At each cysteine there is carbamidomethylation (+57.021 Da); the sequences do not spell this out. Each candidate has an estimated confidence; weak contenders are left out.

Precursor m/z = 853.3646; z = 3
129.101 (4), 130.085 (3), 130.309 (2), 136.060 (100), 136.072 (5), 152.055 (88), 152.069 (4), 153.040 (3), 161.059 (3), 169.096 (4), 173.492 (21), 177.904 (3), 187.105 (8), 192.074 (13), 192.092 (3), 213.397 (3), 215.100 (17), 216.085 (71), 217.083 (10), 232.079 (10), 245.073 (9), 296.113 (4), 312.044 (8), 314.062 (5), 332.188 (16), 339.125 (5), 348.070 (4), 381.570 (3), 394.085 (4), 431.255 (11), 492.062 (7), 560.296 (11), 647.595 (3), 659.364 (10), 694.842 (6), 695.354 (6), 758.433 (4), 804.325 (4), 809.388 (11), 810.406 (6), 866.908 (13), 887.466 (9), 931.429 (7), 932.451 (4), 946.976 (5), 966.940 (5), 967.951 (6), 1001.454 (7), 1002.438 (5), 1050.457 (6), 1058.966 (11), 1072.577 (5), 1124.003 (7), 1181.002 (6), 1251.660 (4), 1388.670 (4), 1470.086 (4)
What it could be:
* VDEDS(+79.97)AEDTQSNDGKEVVEVGQK: 0.99
Mods: phosphorylation on S5
Mass error: +0.6 ppm
Explained intensity: 29%
Cleavages seen: 14 of 22
Protein: STE20-like serine/threonine-protein kinase (SLK, Q9H2G2)
Position in protein: 561-583
Species: Homo sapiens
Observed mass: 2557.072 Da
Fragment assignments:
  215.100 b2
  332.188 y3
  866.908 y16²⁺
  431.255 y4
  1058.966 y20-H3PO4²⁺
  809.388 y15²⁺
  560.296 y5
  659.364 y6
  887.466 y8
  187.105 a2
  1001.454 y19-H3PO4²⁺
  931.429 y17²⁺
  694.842 y13²⁺
  695.354 y13²⁺ isotope
  1050.457 y19²⁺
  1181.002 y22-H3PO4²⁺
  966.940 y18²⁺
  1072.577 y10
  129.101 y1-H2O
  1388.670 y13
  758.433 y7
  130.085 y1-NH3

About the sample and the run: The material is from Homo sapiens. What were the spectra measured on? Orbitrap Fusion.